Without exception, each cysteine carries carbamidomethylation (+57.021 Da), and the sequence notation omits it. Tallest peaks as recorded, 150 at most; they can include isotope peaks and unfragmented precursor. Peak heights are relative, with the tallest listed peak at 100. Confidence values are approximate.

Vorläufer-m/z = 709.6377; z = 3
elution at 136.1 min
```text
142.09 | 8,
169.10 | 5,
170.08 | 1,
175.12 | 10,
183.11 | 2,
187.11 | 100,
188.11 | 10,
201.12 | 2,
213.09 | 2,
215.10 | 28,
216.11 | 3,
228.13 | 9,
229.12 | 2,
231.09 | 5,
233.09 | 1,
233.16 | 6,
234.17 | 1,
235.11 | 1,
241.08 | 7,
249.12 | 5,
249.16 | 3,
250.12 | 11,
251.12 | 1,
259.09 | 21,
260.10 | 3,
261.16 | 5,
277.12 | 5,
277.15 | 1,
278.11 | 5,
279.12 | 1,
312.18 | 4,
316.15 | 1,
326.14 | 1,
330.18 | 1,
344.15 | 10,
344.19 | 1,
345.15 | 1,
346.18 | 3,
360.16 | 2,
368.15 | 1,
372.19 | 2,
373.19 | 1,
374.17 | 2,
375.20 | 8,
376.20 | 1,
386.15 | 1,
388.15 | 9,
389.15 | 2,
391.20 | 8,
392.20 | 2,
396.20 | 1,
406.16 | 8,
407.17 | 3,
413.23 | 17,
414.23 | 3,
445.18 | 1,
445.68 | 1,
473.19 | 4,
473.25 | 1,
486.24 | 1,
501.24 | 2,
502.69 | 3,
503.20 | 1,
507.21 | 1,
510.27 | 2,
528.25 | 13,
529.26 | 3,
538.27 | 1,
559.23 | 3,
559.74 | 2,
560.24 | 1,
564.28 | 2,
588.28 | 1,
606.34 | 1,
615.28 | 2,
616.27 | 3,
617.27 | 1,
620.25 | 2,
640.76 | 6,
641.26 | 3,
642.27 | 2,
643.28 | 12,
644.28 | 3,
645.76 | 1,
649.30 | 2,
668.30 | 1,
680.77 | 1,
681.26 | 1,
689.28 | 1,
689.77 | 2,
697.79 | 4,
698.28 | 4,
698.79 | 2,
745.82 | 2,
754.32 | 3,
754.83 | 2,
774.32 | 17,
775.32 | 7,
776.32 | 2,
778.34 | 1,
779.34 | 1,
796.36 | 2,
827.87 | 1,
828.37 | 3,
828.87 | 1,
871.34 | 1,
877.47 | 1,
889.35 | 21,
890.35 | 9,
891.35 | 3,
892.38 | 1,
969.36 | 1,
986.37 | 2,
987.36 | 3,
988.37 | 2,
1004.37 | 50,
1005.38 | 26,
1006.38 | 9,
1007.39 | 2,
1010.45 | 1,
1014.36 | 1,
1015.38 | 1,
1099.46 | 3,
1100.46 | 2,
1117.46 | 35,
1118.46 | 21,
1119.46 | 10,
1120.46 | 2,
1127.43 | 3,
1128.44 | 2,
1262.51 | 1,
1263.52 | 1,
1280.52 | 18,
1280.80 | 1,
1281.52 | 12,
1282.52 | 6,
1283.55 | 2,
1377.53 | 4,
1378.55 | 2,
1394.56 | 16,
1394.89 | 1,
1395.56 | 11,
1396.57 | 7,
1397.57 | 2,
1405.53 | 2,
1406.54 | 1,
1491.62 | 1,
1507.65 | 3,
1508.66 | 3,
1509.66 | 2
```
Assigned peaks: 187.11 [a2], 1004.37 [y8], 1117.46 [y9], 215.10 [b2], 1005.38 [y8 13C], 1118.46 [y9 13C], 259.09 [internal-EE], 889.35 [y7], 1280.52 [y10], 413.23 [y3], 774.32 [y6], 1394.56 [y11], 528.25 [y4], 1281.52 [y10 13C], 643.28 [y5], 1395.56 [y11 13C], 250.12 [internal-NY-CO], 1119.46 [y9 13C2], 188.11 [a2 13C], 344.15 [b3], 175.12 [y1], 890.35 [y7 13C], 228.13 [internal-LN], 1006.38 [y8 13C2], 388.15 [internal-EEF-H2O], 375.20 [internal-FLN], 406.16 [internal-EEF], 391.20 [internal-LNY], 1396.57 [y11 13C2], 775.32 [y6 13C], 241.08 [internal-EE-H2O], 233.16 [internal-FL-CO], 1282.52 [y10 13C2], 640.76 [y10++], 278.11 [internal-NY], 261.16 [internal-FL], 249.12 [internal-EF-CO], 277.12 [internal-EF], 231.09 [internal-EE-CO], 473.19 [b4], 312.18 [y2], 697.79 [y11++], 1377.53 [y11-NH3], 641.26 [y10++ 13C], 559.23 [y9++], 754.32 [y12++], 644.28 [y5 13C], 891.35 [y7 13C2], 407.17 [internal-EEF 13C], 529.26 [y4 13C], 249.16 [internal-YL-CO], 216.11 [b2 13C], 502.69 [y8++], 1508.66 [y12 13C], 414.23 [y3 13C], 1507.65 [y12], 260.10 [internal-EE 13C], 1099.46 [y9-H2O], 1397.57 [y11 13C3], 392.20 [internal-LNY 13C], 229.12 [internal-VE], 1007.39 [y8 13C3], 776.32 [y6 13C2], 1120.46 [y9 13C3], 1100.46 [y9-H2O 13C], 1509.66 [y12 13C2], 389.15 [internal-EEF-H2O 13C], 620.25 [b5], 201.12 [internal-VE-CO], 689.77 [y11-NH3++ 13C], 689.28 [y11-NH3++], 376.20 [internal-FLN 13C], 277.15 [internal-YL], 892.38 [y14++], 1010.45 [b8], 827.87 [y13++], 538.27 [internal-FLNY], 326.14 [b3-H2O], 396.20 [y3-NH3], 1263.52 [y10-H2O 13C], 1262.51 [y10-H2O], 234.17 [internal-FL-CO 13C], 279.12 [internal-NY 13C], 503.20 [y8++ 13C], 871.34 [y7-H2O], 345.15 [b3 13C], 316.15 [a3], 251.12 [internal-NY-CO 13C], 507.21 [internal-YLDD]
Peptide call: DVEEFLNYLDDMDDTHR - firm
Monoisotopic mass: 2125.8899 Da | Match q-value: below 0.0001 | Protein: Probable transcriptional regulatory protein Bd1964 (Bd1964, P62033) | Precursor neutral mass: 2125.891 Da | Order taken from the database: D1-V2

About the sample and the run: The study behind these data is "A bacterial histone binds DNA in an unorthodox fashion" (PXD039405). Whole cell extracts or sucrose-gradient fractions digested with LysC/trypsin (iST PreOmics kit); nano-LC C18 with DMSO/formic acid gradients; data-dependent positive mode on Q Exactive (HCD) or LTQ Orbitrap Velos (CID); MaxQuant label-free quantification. The digest was prepared with trypsin. The spectra were recorded with HCD fragmentation.